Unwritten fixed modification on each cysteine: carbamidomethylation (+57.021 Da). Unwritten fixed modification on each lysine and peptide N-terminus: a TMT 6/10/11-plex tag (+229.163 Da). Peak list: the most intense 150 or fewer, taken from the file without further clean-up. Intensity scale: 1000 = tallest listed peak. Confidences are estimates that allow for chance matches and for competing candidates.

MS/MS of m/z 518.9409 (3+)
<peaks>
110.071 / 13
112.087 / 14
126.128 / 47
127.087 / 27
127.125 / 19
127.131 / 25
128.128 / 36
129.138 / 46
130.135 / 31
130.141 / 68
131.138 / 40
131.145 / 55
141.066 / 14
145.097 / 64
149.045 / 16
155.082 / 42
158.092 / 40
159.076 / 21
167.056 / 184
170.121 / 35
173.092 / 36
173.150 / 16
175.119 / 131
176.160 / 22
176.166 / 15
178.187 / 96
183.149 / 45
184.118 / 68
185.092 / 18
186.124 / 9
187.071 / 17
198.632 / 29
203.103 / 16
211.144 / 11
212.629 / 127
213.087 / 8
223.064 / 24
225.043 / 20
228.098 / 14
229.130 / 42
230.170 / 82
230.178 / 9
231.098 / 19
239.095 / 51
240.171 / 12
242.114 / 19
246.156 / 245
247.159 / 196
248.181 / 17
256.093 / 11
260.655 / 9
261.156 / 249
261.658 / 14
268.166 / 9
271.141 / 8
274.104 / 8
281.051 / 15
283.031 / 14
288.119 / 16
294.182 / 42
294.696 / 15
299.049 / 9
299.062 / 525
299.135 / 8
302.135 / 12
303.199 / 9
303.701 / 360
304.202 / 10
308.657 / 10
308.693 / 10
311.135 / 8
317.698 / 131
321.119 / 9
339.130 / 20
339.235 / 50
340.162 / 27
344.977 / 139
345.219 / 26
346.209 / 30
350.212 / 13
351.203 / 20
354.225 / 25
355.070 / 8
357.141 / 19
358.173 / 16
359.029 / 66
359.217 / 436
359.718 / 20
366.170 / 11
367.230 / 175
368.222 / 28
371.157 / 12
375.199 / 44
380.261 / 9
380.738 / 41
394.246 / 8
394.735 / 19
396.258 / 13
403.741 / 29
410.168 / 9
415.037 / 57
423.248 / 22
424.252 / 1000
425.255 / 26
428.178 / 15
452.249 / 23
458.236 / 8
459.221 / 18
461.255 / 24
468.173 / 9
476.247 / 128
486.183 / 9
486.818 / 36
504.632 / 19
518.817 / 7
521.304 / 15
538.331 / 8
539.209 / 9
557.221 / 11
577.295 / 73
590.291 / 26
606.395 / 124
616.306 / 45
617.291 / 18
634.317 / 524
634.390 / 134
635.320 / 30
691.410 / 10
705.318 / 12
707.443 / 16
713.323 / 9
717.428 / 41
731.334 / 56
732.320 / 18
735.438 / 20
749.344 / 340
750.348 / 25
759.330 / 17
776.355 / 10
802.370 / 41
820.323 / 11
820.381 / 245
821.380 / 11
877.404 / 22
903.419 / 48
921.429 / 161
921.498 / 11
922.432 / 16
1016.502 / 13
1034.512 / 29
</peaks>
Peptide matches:
1) HGPLTADGTTEAR (very strong, 99%)
Mods: only the fixed ones; Chemical formula: C62[13C]4H108N19[15N]O23; Calculated monoisotopic mass: 1553.8001 Da; Precursor mass error: +0.5 ppm; Explained intensity: 70%; Bond coverage: 12 of 12; Taxon: Homo sapiens; Residues the ladder does not order: none
Explained peaks:
424.25 b2
634.32 y6
359.22 b5-H2O++
749.34 y7
261.16 b3++
246.16 y2
820.38 y8
367.23 b1
921.43 y9
634.39 b4
175.12 y1
317.70 b4++
476.25 y4
212.63 b2++
606.40 a4
230.17 intact tag
577.30 y5
130.14 reporter ion
184.12 b1++
145.10 internal TA-CO
731.33 y7-H2O
131.15 reporter ion
339.24 a1
903.42 y9-H2O
126.13 reporter ion
129.14 reporter ion
616.31 y6-H2O
183.15 internal PL-CO
375.20 y3
229.13 y2-NH3
155.08 internal GP
802.37 y8-H2O
717.43 b5-H2O
131.14 reporter ion
158.09 y1-NH3
128.13 reporter ion
173.09 internal TA
130.14 reporter ion
635.32 y6 isotope
1034.51 y10
403.74 b6++
368.22 b5++
127.09 internal GP-CO
425.26 b2 isotope
750.35 y7 isotope
127.13 reporter ion
461.26 b7++
452.25 b7-H2O++
159.08 internal GT
359.72 b5-H2O++ isotope
735.44 b5
394.74 b6-H2O++
231.10 internal TE
127.13 reporter ion
459.22 y4-NH3
617.29 y6-NH3
732.32 y7-NH3
185.09 internal TT-H2O
187.07 internal AD
203.10 internal TT
288.12 internal TAD
922.43 y9 isotope
707.44 a5
358.17 y3-NH3
521.30 b3
261.66 b3++ isotope
112.09 imm. R-NH3
141.07 internal GT-H2O
396.26 a2
1016.50 y10-H2O
110.07 imm. H
302.14 internal TEA
256.09 internal DGT-H2O
821.38 y8 isotope
366.17 y7-H2O++
211.14 internal PL
921.50 b7
308.66 y6-H2O++
308.69 b4-H2O++
268.17 internal GPL
274.10 internal DGT
458.24 y4-H2O
213.09 internal TE-H2O

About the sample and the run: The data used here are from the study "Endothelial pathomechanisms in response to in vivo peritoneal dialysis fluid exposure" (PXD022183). Origin (species): Homo sapiens. Peptides were produced with trypsin as the protease. Fragment spectra were generated by HCD and measured on Q Exactive.